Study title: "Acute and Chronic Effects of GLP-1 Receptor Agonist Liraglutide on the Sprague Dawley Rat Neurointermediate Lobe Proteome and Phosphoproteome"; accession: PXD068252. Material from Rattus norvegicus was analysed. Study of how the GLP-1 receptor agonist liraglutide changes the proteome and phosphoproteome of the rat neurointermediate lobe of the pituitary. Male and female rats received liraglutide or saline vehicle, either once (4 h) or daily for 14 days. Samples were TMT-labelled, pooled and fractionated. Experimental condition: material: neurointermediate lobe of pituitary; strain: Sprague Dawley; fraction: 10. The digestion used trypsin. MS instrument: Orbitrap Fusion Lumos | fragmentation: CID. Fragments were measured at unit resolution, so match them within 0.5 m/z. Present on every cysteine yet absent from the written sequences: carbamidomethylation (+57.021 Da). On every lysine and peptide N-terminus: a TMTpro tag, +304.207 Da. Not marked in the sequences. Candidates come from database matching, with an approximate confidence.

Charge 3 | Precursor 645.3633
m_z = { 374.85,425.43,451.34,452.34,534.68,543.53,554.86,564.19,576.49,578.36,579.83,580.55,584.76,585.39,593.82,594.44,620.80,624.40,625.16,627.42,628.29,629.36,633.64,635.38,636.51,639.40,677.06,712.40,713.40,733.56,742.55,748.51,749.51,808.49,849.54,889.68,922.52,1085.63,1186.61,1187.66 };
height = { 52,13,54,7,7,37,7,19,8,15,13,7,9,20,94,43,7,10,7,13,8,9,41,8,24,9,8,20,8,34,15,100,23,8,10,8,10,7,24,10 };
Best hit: DSSTINYTPSLK
Chance of being right: 99%
Mods: only the fixed ones; Theoretical neutral mass: 1933.0654 Da; Backbone bonds with an ion: 6 of 11; Observed mass: 1933.068 Da; Residues whose order the peaks leave open: D1-T4, P9-L11
Annotated peaks: y1 451.34; y4 748.51; y4²⁺ 374.85; y5 849.54; y5²⁺ 425.43; y7²⁺ 564.19; y8²⁺ 620.80; b5 808.49; b6 922.52; b7 1085.63; b7²⁺ 543.53; b8 1186.61; b8²⁺ 593.82; b11²⁺ 742.55; y7-H2O²⁺ 554.86; b8-H2O²⁺ 584.76; b9-H2O²⁺ 633.64; b10-H2O²⁺ 677.06; b11-H2O²⁺ 733.56; p-H2O³⁺ 639.40; y1 isotope 452.34; y4 isotope 749.51; b8 isotope 1187.66